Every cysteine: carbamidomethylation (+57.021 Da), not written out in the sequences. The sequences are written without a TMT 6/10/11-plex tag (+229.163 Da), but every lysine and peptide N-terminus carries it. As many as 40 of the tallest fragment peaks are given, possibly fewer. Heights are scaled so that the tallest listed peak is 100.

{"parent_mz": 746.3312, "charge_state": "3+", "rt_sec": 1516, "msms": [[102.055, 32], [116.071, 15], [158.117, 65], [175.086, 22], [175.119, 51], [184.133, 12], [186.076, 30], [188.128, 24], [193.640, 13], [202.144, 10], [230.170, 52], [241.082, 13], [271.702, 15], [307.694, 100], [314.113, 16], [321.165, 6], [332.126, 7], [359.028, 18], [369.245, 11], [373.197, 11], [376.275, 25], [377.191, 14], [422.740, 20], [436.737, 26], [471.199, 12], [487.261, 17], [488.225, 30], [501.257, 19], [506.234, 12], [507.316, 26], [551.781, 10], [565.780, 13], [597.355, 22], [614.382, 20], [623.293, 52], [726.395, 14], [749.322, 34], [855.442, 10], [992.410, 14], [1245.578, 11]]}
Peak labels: 307.694 -> b(3)^2+; 230.170 -> whole tag; 623.293 -> b(8)^2+; 175.119 -> y(1); 749.322 -> y(6); 102.055 -> E immonium; 488.225 -> y(3)-H2O; 436.737 -> b(5)^2+; 597.355 -> b(3)-NH3; 614.382 -> b(3); 501.257 -> b(6)^2+; 314.113 -> internal EW(+15.99)-H2O; 992.410 -> y(8); 726.395 -> b(4)-NH3; 193.640 -> b(1)^2+; 565.780 -> b(7)^2+; 506.234 -> y(3); 1245.578 -> b(8); 855.442 -> b(5)-NH3; 332.126 -> internal EW(+15.99)
Shortlist:
* RLDEEEEDNEGGEW(+15.99)ER, 0.75

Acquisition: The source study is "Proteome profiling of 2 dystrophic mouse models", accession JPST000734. This sample is of Mus musculus origin. Sample details: strain: C57BL/6 background; material: tibialis anterior muscle; health: mixed: healthy and Duchenne muscular dystrophy models; time: 16 weeks of age; multiplexed genotypes: wild type, mdx, mdx52 (3 mice each); fraction: IEF fraction 10. Cleaved with trypsin. Mass spectrometer Q Exactive, fragmentation HCD.